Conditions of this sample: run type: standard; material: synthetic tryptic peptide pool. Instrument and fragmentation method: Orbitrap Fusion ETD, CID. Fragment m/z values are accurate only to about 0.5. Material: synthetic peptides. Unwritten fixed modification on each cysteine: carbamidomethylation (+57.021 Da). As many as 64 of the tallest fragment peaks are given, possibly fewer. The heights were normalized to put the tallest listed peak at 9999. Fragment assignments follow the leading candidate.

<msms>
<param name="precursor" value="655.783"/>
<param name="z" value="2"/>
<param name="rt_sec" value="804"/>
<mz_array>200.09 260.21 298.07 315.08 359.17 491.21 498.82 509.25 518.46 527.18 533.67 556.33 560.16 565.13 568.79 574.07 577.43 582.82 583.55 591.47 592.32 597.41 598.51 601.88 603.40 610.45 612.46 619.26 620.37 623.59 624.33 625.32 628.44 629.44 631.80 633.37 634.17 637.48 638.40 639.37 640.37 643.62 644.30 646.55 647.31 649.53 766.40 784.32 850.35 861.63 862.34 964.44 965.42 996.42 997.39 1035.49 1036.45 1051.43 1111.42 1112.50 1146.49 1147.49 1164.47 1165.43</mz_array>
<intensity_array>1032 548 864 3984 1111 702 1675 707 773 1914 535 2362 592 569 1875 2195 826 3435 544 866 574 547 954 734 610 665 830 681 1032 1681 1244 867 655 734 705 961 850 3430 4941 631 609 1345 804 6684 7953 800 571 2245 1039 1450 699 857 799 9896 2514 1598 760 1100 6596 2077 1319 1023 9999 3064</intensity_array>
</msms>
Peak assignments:
1164.47	b11
996.42	y9
646.55	precursor-H2O^2
1111.42	y10
315.08	b3
582.82	b11^2
1165.43	b11 iso1
997.39	y9 iso1
556.33	y10^2
784.32	y7
1112.50	y10 iso1
527.18	b5
498.82	y9^2
1146.49	b11-H2O
1051.43	b10
850.35	b8
200.09	b2
620.37	y11^2
1147.49	b11-H2O iso1
298.07	b3-NH3
964.44	b9
509.25	b5-H2O
766.40	y7-H2O
260.21	y2
ID: AQDPDEGHNSIQ
Estimated probability: 0.99
Other contenders: none
Mods: none
Formula: C52H79N17O23
Intensity explained: 57%
Cleavages seen: 8 of 11